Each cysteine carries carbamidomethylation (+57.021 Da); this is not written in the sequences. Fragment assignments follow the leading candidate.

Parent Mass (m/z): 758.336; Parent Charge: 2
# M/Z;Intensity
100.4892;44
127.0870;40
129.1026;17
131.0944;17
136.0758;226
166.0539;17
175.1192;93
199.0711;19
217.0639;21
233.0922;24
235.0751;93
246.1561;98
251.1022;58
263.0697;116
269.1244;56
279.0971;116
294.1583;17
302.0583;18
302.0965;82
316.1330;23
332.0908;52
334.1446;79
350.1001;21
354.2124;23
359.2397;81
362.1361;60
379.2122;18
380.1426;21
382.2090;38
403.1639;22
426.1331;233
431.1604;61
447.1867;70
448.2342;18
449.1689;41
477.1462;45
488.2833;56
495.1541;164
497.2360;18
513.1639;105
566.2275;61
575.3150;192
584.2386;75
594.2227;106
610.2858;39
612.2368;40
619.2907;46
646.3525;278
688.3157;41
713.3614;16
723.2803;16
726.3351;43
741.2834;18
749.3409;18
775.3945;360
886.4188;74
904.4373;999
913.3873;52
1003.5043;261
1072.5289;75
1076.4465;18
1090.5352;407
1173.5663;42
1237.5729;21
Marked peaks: 175.1192 is y1 +R; 246.1561 is y2 +A; 359.2397 is y3 +L; 488.2833 is y4 +E; 575.3150 is y5 +S; 646.3525 is y6 +A; 775.3945 is y7 +E; 904.4373 is y8 +E; 1003.5043 is y9 +V; 1090.5352 is y10 +S; 1237.5729 is y11 +M(+15.99); 619.2907 is y11 2+; 279.0971 is b2 +YD; 426.1331 is b3 +M(+15.99); 513.1639 is b4 +S; 612.2368 is b5 +V; 741.2834 is b6 +E; 886.4188 is y8-H2O; 1072.5289 is y10-H2O; 610.2858 is y11-H2O 2+; 362.1361 is b3-CH4SO; 449.1689 is b4-CH4SO; 495.1541 is b4-H2O; 594.2227 is b5-H2O; 251.1022 is a2; 584.2386 is a5; 726.3351 is p-CH4SO 2+; 217.0639 is int M(+15.99)S-H2O; 235.0751 is int M(+15.99)S; 263.0697 is int DM(+15.99); 316.1330 is int M(+15.99)SV-H2O; 332.0908 is int DM(+15.99)S-H2O; 334.1446 is int M(+15.99)SV; 350.1001 is int DM(+15.99)S; 136.0758 is immonium Y
Peptide call: YDM(+15.99)SVEEASELAR
Conf.: confident, 99%
Competing matches: none close
Elemental formula: C62H98N16O26S
Bonds covered: 11 of 12
Observed mass: 1514.657 Da

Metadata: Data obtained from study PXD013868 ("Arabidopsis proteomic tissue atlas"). Taxon: Arabidopsis thaliana. Sample conditions: strain: Columbia-0; genotype: wild type. Cleaved with trypsin. Acquired on Q Exactive HF with HCD.